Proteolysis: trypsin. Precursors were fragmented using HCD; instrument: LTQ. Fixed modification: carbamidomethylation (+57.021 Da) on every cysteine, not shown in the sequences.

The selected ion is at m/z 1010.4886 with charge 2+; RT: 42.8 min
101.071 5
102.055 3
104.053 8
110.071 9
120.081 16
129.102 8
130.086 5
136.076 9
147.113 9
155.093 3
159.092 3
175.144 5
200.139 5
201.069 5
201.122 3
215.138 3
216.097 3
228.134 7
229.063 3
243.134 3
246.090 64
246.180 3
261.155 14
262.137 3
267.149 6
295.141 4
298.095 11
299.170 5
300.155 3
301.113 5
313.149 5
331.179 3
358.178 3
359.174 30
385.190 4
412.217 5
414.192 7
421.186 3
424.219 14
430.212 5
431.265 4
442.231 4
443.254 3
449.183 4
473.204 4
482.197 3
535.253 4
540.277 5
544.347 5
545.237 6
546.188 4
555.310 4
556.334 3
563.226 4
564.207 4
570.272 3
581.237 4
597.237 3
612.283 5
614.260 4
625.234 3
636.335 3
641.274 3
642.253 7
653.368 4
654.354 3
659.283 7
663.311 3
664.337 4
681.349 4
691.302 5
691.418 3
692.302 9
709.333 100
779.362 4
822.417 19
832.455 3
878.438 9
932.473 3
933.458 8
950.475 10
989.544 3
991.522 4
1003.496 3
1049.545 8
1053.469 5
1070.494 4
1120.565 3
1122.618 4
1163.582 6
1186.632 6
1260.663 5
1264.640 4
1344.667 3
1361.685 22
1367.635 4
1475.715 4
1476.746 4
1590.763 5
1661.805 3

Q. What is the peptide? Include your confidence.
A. {"MNIADNPTNVQLPGMYNK": "99%"}

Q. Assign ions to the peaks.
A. 101.07 is Q immonium; 104.05 is M immonium; 129.10 is y1-H2O; 130.09 is y1-NH3; 136.08 is Y immonium; 147.11 is y1; 200.14 is int. NI-CO; 216.10 is int. TN; 228.13 is int. NI; 229.06 is b2-NH3; 246.09 is b2; 261.16 is y2; 295.14 is int. NPT-H2O; 299.17 is int. NIA; 300.16 is int. IAD; 301.11 is int. ADN; 313.15 is int. NPT; 331.18 is a3; 359.17 is b3; 412.22 is int. PTNV; 424.22 is y3; 430.21 is b4; 449.18 is int. PGMY; 540.28 is int. PTNVQ; 545.24 is b5; 563.23 is int. PGMYN; 612.28 is y5; 641.27 is b6-H2O; 642.25 is b6-NH3; 659.28 is b6; 681.35 is y12^2; 692.30 is y6-NH3; 709.33 is y6; 822.42 is y7; 933.46 is y8-NH3; 950.48 is y8; 1049.55 is y9; 1053.47 is b10-NH3; 1070.49 is b10; 1163.58 is y10; 1264.64 is y11; 1344.67 is y12-NH3; 1361.69 is y12; 1590.76 is y14; 1661.81 is y15

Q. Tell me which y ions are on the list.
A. y1, y2, y3, y5, y6, y7, y8, y9, y10, y11, y12, y14 and y15.

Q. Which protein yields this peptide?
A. Ribulose bisphosphate carboxylase/oxygenase activase, chloroplastic (RCA, P10896), residues 255 to 272; the same sequence is also encoded elsewhere (other genes: 1).